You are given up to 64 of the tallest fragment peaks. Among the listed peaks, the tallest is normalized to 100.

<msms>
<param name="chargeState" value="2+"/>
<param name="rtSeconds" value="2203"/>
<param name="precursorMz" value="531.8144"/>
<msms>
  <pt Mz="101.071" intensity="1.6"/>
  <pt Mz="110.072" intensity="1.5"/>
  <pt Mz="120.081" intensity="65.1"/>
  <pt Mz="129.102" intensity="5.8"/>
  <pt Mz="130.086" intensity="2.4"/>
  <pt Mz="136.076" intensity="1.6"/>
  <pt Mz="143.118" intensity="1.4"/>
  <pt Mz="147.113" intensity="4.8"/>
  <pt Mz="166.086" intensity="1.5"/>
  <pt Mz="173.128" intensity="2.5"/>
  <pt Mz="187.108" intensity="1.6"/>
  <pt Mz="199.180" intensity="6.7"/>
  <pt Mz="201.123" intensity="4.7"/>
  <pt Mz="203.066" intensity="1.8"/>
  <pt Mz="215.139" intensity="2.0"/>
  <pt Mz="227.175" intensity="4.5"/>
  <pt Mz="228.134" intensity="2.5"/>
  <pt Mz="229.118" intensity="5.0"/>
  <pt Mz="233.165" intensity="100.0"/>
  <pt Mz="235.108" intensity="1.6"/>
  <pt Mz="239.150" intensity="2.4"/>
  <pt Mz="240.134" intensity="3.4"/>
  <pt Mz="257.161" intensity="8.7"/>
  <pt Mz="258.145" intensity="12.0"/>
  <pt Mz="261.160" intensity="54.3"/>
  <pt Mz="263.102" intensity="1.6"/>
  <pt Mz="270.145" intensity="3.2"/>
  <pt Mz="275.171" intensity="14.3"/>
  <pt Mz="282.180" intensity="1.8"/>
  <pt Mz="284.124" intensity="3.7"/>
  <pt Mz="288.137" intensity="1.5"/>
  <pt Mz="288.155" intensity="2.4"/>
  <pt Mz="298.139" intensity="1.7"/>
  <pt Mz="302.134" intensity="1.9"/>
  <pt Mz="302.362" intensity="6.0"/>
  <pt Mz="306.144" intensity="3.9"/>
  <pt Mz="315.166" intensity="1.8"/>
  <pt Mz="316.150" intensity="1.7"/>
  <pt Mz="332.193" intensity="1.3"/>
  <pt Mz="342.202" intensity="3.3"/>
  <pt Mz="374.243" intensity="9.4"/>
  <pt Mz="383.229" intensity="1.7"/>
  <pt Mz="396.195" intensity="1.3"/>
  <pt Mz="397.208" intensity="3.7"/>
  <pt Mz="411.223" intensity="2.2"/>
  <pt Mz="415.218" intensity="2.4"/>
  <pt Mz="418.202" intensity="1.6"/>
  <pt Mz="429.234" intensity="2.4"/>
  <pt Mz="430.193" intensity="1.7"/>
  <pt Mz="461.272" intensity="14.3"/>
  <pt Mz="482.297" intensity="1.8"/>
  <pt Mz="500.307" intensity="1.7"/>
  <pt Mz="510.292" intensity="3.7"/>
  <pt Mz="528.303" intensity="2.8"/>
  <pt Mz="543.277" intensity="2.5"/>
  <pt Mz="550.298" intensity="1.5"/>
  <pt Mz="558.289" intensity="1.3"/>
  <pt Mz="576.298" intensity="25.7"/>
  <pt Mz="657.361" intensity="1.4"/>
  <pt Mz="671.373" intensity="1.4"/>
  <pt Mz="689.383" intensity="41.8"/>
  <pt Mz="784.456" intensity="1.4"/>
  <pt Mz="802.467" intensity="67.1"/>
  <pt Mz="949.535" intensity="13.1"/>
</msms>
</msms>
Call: LFLLDSVQK
Reliability: near certain, 99%
Elemental formula: C50H83N11O14
Calculated monoisotopic mass: 1061.6121 Da
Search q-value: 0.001
From protein: Lpg0081 family Dot/Icm T4SS effector (JBJ86_11830, A0AAN5T1D1)
Species: Legionella pneumophila
Peak identities:
ion	m/z
y1+	147.113
y2+	275.171
y4+	461.272
y5+	576.298
y7+	802.467
y8+	949.535
b2+	261.160
b3+	374.243
b6+	689.383
y1-H2O+	129.102
y1-NH3+	130.086
y2-H2O+	257.161
y2-NH3+	258.145
y5-H2O+	558.289
y7-H2O+	784.456
b6-H2O+	671.373
a2+	233.165
int(SV)	187.108
int(LL-CO)	199.180
int(LD-CO)	201.123
int(DS)	203.066
int(LL)	227.175
int(VQ)	228.134
int(LD)	229.118
int(DSV-H2O)	284.124
int(LDS-H2O)	298.139
int(DSV)	302.134
int(SVQ)	315.166
int(LDS)	316.150
int(LLD)	342.202
int(LDSV)	415.218
int(LLDS)	429.234
int(DSVQ)	430.193
imm. Q	101.071
imm. F	120.081

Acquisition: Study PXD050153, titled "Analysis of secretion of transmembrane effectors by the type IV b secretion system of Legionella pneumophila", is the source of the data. Origin (species): Legionella pneumophila. The protease used was trypsin. The mass spectrometer used was Q Exactive, with HCD as the fragmentation method.